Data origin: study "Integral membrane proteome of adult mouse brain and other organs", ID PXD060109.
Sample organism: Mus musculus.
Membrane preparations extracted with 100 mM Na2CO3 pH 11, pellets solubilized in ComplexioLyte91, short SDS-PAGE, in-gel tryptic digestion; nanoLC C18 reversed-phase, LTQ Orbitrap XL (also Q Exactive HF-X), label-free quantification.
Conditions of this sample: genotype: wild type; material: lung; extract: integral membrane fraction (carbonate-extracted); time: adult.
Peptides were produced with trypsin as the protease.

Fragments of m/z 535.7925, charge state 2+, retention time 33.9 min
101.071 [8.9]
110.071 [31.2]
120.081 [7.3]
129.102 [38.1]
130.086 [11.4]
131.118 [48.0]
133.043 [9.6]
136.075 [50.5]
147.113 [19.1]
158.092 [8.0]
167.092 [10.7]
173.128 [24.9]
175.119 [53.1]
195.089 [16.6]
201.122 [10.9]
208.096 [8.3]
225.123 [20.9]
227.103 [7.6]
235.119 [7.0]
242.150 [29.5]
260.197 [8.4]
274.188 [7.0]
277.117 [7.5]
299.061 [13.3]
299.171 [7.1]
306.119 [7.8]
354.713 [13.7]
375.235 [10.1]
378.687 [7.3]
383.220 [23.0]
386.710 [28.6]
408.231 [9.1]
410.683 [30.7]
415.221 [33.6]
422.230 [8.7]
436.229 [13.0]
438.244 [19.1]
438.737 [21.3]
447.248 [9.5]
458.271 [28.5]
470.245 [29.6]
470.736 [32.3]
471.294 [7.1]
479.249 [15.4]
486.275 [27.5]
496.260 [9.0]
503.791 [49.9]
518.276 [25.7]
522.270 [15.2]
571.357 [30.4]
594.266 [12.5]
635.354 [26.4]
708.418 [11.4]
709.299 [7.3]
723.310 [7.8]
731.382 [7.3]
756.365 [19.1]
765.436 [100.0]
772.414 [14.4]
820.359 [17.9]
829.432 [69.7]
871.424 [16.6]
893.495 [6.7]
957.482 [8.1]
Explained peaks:
y1 175.12
y2 274.19
y3 375.24
y4 522.27
y5 635.35
y6 772.41
y6++ 386.71
y7 829.43
y7++ 415.22
y8++ 479.25
b2 242.15
b3 299.17
b4 436.23
y1-NH3 158.09
y4-CH4SO 458.27
y5-CH4SO 571.36
y6-CH4SO 708.42
y6-CH4SO++ 354.71
y7-CH4SO 765.44
y7-CH4SO++ 383.22
y8-CH4SO 893.50
y8-CH4SO++ 447.25
y8-H2O++ 470.25
y8-NH3++ 470.74
b2-NH3 225.12
a4 408.23
prec-CH4SO++ 503.79
imm Q 101.07
imm H 110.07
Possible identities:
1. LQGHLM(ox)TVR	0.99
Elemental formula: C45H79N15O13S | Calculated monoisotopic mass: 1069.5702 Da | Bonds covered: 8 of 8 | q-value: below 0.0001 | Measured neutral mass: 1069.570 Da